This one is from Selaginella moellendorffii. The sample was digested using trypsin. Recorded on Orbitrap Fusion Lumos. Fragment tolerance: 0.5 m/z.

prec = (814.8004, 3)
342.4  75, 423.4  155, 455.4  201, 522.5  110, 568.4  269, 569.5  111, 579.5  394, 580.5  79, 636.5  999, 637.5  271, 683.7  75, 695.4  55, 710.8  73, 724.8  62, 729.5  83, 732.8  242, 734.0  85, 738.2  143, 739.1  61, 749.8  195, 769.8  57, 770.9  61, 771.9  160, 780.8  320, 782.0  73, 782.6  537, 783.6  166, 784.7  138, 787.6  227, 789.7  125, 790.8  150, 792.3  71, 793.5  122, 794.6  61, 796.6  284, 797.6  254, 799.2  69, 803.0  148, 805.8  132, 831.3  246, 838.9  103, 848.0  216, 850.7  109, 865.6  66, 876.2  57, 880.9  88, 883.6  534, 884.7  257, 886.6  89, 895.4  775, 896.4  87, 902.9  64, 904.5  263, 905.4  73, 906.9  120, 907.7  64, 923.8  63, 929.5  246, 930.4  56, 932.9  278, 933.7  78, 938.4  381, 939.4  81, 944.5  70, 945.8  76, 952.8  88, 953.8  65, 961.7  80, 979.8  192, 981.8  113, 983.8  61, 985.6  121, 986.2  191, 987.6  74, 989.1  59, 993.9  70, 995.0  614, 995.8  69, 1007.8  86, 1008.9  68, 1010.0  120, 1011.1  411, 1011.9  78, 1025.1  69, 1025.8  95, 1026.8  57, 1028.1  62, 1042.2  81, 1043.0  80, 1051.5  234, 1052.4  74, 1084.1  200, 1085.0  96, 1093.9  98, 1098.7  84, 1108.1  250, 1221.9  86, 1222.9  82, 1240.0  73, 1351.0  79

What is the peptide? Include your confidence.
DILLLDVTPLSLGIETLGGVFTR, 0.99

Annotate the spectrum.
423.4 y3
522.5 y4
579.5 y5
636.5 y6
850.7 y8
979.8 y9
780.8 y15(2+)
831.3 y16(2+)
880.9 y17(2+)
938.4 y18(2+)
995.0 y19(2+)
1051.5 y20(2+)
1108.1 y21(2+)
342.4 b3
455.4 b4
568.4 b5
683.7 b6
782.6 b7
883.6 b8
1093.9 b10
1351.0 b13
732.8 b14(2+)
932.9 b18(2+)
1011.1 b20(2+)
865.6 b8-18
895.4 b17-18(2+)
923.8 b18-18(2+)
569.5 b5 M+1
580.5 y5 M+1
637.5 y6 M+1
783.6 b7 M+1
884.7 b8 M+1

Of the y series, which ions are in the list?
y3, y4, y5, y6, y8, y9, y15, y16, y17, y18, y19, y20 and y21.

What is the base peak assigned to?
Peak at m/z 636.5, assigned y6: the last 6 residues (GGVFTR), charge 1+.

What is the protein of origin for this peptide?
Uncharacterized protein (SELMODRAFT_176842, D8S4L9), residues 393 to 415 (other genes whose proteins hold it: 1).